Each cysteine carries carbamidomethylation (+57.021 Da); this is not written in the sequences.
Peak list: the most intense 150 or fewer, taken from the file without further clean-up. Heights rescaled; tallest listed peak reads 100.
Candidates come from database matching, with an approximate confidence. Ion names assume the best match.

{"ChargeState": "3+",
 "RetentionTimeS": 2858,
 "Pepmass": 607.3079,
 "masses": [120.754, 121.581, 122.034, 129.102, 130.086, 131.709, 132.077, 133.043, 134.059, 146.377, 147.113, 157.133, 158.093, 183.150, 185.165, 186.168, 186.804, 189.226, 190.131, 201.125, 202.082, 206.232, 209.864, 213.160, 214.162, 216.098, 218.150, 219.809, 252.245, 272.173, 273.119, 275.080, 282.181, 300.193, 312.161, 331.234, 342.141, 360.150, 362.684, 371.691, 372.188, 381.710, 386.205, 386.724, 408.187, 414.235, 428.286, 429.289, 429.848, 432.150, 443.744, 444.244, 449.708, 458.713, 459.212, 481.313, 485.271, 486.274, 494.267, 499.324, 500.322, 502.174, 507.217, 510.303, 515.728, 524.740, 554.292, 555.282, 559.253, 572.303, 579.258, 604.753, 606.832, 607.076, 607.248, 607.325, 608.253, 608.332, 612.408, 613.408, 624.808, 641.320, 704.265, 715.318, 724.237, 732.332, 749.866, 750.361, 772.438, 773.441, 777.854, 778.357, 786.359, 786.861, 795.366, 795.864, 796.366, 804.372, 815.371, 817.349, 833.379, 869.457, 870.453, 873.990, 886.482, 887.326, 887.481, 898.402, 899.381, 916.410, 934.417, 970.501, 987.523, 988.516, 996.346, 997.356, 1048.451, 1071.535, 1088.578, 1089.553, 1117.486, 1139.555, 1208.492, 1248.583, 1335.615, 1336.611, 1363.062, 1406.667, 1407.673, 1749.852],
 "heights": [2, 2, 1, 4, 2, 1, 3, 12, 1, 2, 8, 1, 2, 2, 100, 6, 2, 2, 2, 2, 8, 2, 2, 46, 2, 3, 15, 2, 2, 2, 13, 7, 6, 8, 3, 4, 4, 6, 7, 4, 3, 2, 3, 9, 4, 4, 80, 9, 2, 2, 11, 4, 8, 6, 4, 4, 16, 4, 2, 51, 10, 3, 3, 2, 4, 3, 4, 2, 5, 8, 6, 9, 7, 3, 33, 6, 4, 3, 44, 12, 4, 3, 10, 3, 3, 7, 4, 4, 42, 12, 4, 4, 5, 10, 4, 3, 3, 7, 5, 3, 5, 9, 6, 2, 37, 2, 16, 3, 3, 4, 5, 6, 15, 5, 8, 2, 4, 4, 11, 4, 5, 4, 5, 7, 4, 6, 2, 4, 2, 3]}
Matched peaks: 147.113 (y1 +K) | 218.150 (y2 +A) | 331.234 (y3 +L) | 428.286 (y4 +P) | 499.324 (y5 +A) | 612.408 (y6 +L) | 772.438 (y7 +C) | 386.724 (y7++) | 886.482 (y8 +N) | 443.744 (y8++) | 987.523 (y9 +T) | 494.267 (y9++) | 1088.578 (y10 +T) | 624.808 (y11++ +C) | 1406.667 (y13 +AS) | 804.372 (y15++ +SN) | 213.160 (b2 +VI) | 300.193 (b3 +S) | 414.235 (b4 +N) | 485.271 (b5 +A) | 572.303 (b6 +S) | 732.332 (b7 +C) | 833.379 (b8 +T) | 934.417 (b9 +T) | 1208.492 (b11 +NC) | 129.102 (y1-H2O) | 130.086 (y1-NH3) | 201.125 (y2-NH3) | 869.457 (y8-NH3) | 970.501 (y9-NH3) | 795.366 (y15-H2O++) | 282.181 (b3-H2O) | 554.292 (b6-H2O) | 555.282 (b6-NH3) | 815.371 (b8-H2O) | 916.410 (b9-H2O) | 185.165 (a2) | 202.082 (int SN) | 216.098 (int TN) | 273.119 (int SNA) | 275.080 (int NC) | 360.150 (int SNAS) | 386.205 (int ISNA) | 133.043 (immonium C(cam)) | 186.168 (a2 13C) | 214.162 (b2 13C) | 429.289 (y4 13C) | 444.244 (y8++ 13C) | 486.274 (b5 13C) | 613.408 (y6 13C) | 773.441 (y7 13C) | 795.864 (y15-H2O++ 13C) | 796.366 (y15-H2O++ 13C2) | 870.453 (y8-NH3 13C) | 887.481 (y8 13C) | 1407.673 (y13 13C)
Best hit: VISNASCTTNCLAPLAK
Confidence: 99%
Modifications: only the fixed ones
Chemical formula: C75H130N22O26S2
Calculated monoisotopic mass: 1818.8968 Da
Error: +2.8 ppm
Intensity explained: 70%

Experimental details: This one is from Schizosaccharomyces pombe. Tandem affinity purification of Cwf28-TAP complexes; DTT reduction, iodoacetamide alkylation, overnight trypsin digestion, C18 microtip cleanup; nanoLC C18 60-min gradient on Orbitrap Elite, DDA Top15 HCD; technical duplicates; MaxQuant iBAQ. Recorded for this sample: strain: h- cwf28-TAP::KanMX4; genotype: Cwf28 C-terminally TAP-tagged; material: tandem affinity purification eluate from cells; treatment: bait: Cwf28-TAP; medium: YE + 5S, 32 °C; extract: tandem affinity purification, tryptic digest. Protease: trypsin. MS/MS on LTQ Orbitrap Elite, fragmentation by HCD.